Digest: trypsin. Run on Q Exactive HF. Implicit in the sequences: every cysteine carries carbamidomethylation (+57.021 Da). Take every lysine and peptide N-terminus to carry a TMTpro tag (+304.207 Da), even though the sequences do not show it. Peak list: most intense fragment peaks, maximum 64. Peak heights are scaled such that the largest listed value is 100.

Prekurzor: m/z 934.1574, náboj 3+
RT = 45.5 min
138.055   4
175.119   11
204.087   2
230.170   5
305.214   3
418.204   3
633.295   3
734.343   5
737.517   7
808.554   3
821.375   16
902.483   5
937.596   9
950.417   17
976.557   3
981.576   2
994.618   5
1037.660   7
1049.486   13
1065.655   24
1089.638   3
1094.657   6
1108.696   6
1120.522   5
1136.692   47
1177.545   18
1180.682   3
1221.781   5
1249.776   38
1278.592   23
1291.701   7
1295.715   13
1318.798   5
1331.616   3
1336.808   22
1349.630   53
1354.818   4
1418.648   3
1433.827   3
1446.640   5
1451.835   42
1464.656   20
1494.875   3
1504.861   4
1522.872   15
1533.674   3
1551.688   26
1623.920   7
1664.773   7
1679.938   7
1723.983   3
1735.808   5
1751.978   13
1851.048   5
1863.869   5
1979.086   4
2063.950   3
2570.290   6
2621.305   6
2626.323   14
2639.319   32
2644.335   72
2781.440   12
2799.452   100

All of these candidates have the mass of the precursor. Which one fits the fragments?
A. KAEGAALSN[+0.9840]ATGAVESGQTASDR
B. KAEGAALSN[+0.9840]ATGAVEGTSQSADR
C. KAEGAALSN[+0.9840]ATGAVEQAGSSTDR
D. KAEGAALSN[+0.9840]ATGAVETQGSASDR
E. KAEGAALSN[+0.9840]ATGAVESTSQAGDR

The answer is E.

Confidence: 99%
Ion assignments: y1 = 175.119, cleaved tag = 305.214, y4 = 418.204, y6 = 633.295, y7 = 734.343, b1 = 737.517, b2 = 808.554, y8 = 821.375, b3 = 937.596, y9 = 950.417, b4 = 994.618, a5 = 1037.660, y10 = 1049.486, b5 = 1065.655, a6 = 1108.696, y11 = 1120.522, b6 = 1136.692, y12 = 1177.545, a7 = 1221.781, b7 = 1249.776, y13 = 1278.592, b8-H2O = 1318.798, y14-H2O = 1331.616, b8 = 1336.808, y14 = 1349.630, b9-H2O = 1433.827, y15-H2O = 1446.640, b9 = 1451.835, y15 = 1464.656, a10 = 1494.875, b10-H2O = 1504.861, b10 = 1522.872, y16-H2O = 1533.674, y16 = 1551.688, b11 = 1623.920, y17 = 1664.773, a13 = 1723.983, y18 = 1735.808, b13 = 1751.978, b14 = 1851.048, y20 = 1863.869, y22 = 2063.950, b22 = 2626.323